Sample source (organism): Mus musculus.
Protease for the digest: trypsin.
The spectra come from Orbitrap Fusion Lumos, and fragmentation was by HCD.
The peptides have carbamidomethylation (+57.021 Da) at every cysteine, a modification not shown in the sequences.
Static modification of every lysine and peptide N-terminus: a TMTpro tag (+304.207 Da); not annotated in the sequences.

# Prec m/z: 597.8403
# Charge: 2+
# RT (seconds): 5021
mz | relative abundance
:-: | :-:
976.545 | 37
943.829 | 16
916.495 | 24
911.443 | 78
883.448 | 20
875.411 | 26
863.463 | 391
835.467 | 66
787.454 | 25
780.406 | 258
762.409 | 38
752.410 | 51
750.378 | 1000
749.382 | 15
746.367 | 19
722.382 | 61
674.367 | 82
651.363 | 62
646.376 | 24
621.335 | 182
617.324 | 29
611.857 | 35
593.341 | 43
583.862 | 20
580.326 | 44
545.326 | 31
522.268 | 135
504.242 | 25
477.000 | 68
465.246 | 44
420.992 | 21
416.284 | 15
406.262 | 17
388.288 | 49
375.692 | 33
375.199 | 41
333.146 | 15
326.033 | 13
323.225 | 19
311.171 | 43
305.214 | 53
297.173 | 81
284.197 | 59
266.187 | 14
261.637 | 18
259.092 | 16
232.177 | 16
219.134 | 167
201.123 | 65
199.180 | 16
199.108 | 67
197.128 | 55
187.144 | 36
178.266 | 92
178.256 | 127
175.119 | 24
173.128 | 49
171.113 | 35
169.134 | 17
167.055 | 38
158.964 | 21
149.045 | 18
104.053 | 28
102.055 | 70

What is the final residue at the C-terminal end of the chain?
L/I (leucine or isoleucine).

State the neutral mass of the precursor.
(m/z − 1.00728) × 2 = 1193.666 Da.

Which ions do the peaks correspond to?
m/z 219.134: y2
m/z 465.246: b1
m/z 522.268: b2
m/z 621.335: b3
m/z 750.378: b4
m/z 863.463: b5
m/z 976.545: b6
m/z 201.123: y2-H2O
m/z 593.341: a3
m/z 722.382: a4
m/z 835.467: a5
m/z 102.055: imm. E
m/z 305.214: cleaved tag

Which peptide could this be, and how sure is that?
CGVEIISL - 99%

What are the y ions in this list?
y2.